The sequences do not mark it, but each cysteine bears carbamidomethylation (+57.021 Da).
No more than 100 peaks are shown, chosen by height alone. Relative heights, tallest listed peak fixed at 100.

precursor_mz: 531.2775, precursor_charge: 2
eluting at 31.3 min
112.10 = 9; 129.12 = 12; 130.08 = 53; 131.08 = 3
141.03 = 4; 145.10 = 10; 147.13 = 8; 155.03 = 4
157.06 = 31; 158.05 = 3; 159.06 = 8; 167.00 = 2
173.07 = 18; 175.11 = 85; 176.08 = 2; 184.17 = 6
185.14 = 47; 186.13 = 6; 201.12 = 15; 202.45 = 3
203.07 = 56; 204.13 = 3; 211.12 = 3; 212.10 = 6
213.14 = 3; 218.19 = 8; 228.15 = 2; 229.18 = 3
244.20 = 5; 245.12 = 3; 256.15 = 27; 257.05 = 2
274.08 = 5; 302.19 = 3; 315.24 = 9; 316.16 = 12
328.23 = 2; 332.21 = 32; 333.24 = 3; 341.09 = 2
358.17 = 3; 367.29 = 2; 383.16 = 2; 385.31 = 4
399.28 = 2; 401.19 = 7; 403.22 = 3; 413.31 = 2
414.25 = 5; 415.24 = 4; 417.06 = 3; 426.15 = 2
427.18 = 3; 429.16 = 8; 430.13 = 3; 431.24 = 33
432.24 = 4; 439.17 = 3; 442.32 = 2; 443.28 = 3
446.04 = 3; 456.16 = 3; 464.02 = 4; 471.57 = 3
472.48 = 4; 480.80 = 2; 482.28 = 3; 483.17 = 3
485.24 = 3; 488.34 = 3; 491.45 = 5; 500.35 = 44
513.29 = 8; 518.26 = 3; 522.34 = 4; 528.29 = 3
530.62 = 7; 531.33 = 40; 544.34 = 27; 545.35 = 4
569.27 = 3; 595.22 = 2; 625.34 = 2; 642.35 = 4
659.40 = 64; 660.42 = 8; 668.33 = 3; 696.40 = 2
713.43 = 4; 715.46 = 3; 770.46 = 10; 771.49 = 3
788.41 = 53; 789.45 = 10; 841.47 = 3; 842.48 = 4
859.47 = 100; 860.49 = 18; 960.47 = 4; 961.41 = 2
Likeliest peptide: TTAEDIVNAK, probability 99%
PTMs: none
Theoretical neutral mass: 1060.5401 Da
Explained intensity: 65%
Backbone bonds with an ion: 9 of 9
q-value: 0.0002
Protein: DNA-directed RNA polymerase subunit beta' (rpoC, A0A147I2Q2)
Measured neutral mass: 1060.540 Da
Order not fixed by the main ion series: none
Interpreted peaks: 859.47 y8, 175.11 a2, 659.40 y6, 203.07 b2, 788.41 y7, 130.08 y1-NH3, 185.14 b2-H2O, 431.24 y4, 332.21 y3, 544.34 y5, 256.15 b3-H2O, 860.49 y8 M+1, 201.12 y2-NH3, 129.12 y1-H2O, 770.46 y7-H2O, 789.45 y7 M+1, 315.24 y3-NH3, 147.13 y1, 660.42 y6 M+1, 218.19 y2, 274.08 b3, 414.25 y4-NH3, 960.47 y9, 642.35 y6-NH3, 432.24 y4 M+1, 545.35 y5 M+1, 842.48 y8-NH3, 518.26 b5, 403.22 b4, 841.47 y8-H2O, 961.41 y9 M+1

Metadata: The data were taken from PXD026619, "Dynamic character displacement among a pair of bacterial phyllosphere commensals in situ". The study's record names Rhizobium sp. Leaf68 and Sphingomonas sp. Leaf257. Digestion protease: trypsin. MS/MS on Orbitrap Fusion, fragmentation by HCD. Fragment tolerance: 0.5 m/z.